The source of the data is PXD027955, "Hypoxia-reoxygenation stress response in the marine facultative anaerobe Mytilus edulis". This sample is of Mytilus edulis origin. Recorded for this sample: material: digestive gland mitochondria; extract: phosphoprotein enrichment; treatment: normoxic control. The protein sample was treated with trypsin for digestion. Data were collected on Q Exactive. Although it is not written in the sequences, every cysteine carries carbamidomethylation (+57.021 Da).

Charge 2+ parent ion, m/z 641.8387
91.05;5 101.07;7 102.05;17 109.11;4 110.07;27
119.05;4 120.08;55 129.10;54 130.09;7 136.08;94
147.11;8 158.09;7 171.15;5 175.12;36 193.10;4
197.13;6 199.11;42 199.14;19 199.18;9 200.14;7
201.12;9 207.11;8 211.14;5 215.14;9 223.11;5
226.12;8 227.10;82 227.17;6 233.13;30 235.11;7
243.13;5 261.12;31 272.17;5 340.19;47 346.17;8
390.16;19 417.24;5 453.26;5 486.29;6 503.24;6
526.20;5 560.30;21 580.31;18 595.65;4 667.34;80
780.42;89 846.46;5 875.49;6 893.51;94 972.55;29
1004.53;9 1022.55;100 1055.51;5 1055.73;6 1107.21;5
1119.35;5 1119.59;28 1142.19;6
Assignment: YPELLSYLER - very high, 99%
Modified residues: none; Theoretical neutral mass: 1281.6605 Da; From protein: GST (MEDL_20040, A0A8S3RG91); Residues: 222-231; Organism: Mytilus edulis; Residues whose order the peaks leave open: L8-E9
Fragment matches: imm E (102.05), imm Y (136.08), y1-NH3 (158.09), y1 (175.12), int(PE-CO) (199.11), int(LL-CO) (199.18), int(LS) (201.12), int(EL-CO) (215.14), int(PE) (227.10), int(LL) (227.17), a2 (233.13), int(EL) (243.13), b2 (261.12), int(PEL) (340.19), b3 (390.16), y3 (417.24), b4 (503.24), y9^2 (560.30), y4 (580.31), y5 (667.34), y6 (780.42), y7-H2O (875.49), y7 (893.51), y8-H2O (1004.53), y8 (1022.55), y9 (1119.59)